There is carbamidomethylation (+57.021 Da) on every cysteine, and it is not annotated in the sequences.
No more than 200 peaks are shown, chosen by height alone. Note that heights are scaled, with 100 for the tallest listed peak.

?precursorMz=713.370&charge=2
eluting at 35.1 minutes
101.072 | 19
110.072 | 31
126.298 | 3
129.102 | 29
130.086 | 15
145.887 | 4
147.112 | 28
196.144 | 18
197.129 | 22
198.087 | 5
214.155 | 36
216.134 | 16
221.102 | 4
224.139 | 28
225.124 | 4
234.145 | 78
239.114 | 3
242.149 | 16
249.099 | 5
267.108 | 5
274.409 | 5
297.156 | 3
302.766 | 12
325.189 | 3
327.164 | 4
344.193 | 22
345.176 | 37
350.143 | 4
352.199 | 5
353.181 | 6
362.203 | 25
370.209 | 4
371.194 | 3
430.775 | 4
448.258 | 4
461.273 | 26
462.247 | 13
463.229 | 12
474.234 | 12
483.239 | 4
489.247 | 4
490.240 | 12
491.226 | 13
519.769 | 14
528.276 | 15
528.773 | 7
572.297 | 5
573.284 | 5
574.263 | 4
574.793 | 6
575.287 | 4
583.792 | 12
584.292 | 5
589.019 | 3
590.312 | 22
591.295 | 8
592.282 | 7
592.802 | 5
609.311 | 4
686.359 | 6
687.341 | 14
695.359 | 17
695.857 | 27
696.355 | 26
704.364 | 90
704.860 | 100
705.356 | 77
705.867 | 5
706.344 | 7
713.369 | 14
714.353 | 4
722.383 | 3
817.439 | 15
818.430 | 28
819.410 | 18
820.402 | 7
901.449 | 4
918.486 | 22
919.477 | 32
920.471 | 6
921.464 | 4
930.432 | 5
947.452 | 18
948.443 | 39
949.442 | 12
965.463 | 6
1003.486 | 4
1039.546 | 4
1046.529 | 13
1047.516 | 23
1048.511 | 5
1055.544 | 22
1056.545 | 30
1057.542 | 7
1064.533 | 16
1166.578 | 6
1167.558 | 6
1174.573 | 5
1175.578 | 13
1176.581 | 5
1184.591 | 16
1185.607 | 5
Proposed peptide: QLQ[Deamidated]HTLNEVQSK
Probability correct: 0.98
PTMs: deamidation on Q3 | Calculated mass: 1424.7260 Da | Bonds covered: 10 of 11 | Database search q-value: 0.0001 | Order taken from the database: Q1-L2
Fragment assignments: 101.072: a1, 110.072: imm(H), 129.102: y1-H2O, 130.086: y1-NH3, 147.112: y1, 214.155: a2, 216.134: y2-H2O, 221.102: HT-H2O internal, 224.139: b2-H2O, 225.124: b2-NH3, 234.145: y2, 239.114: HT internal, 242.149: b2, 267.108: Q[Deamidated]H internal, 344.193: y3-H2O, 345.176: y3-NH3, 352.199: HTL internal, 353.181: b3-H2O, 362.203: y3, 371.194: b3, 461.273: y4, 474.234: b8-H2O++, 483.239: b8++, 490.240: b4-H2O, 491.226: b4-NH3, 519.769: y9-NH3++, 528.276: y9++, 528.773: y9++ iso1, 572.297: y5-H2O, 573.284: y5-NH3, 583.792: y10-H2O++, 584.292: y10-H2O++ iso1, 590.312: y5, 591.295: b5-H2O, 592.282: b5-NH3, 592.802: y10++, 686.359: y6-H2O, 687.341: y6-NH3, 704.364: y6, 704.860: p-NH3++, 705.356: p-NH3++ iso1, 713.369: p++, 722.383: b6, 817.439: y7, 818.430: b7-H2O, 819.410: b7-NH3, 901.449: y8-NH3, 918.486: y8, 947.452: b8-H2O, 948.443: b8-NH3, 949.442: b8-NH3 iso1, 965.463: b8, 1046.529: b9-H2O, 1047.516: b9-NH3, 1048.511: b9-NH3 iso1, 1055.544: y9, 1064.533: b9, 1166.578: y10-H2O, 1167.558: y10-NH3, 1174.573: b10-H2O, 1175.578: b10-NH3, 1176.581: b10-NH3 iso1, 1184.591: y10

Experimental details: The sample derives from Drosophila melanogaster. Experimental condition: material: flight muscle. Digestion was done with trypsin. Instrument: Q Exactive HF (fragmentation by HCD).